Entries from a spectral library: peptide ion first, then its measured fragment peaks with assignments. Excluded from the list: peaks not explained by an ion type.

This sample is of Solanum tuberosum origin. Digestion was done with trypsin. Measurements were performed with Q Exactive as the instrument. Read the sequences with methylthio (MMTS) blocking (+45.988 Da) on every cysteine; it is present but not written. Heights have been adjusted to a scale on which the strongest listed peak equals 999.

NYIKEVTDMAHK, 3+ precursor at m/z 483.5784
104.055 101 imm. M
110.073 606 imm. H
129.102 999 y1-H2O
136.077 623 imm. Y
250.121 407 a2
266.162 114 y2-H2O
284.172 184 y2
355.206 108 y3
486.246 129 y4
529.769 82 y9^2
601.278 165 y5
702.323 150 y6
801.393 82 y7
930.435 122 y8
Estimated probability: 99%

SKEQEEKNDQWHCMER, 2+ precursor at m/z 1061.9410
175.120 999 y1
216.132 385 b2
327.167 357 b3-H2O
345.178 218 b3
584.200 698 y4
721.258 832 y5
731.319 211 b6
859.416 275 b7
880.840 241 y13-H2O^2
907.335 431 y6
945.374 199 y14-H2O^2
954.384 322 y14^2
1035.395 879 y7
1052.932 745 precursor-H2O^2
1088.485 400 b9
1150.418 386 y8
1264.463 636 y9
1392.558 430 y10
1521.606 302 y11
Estimated probability: 99%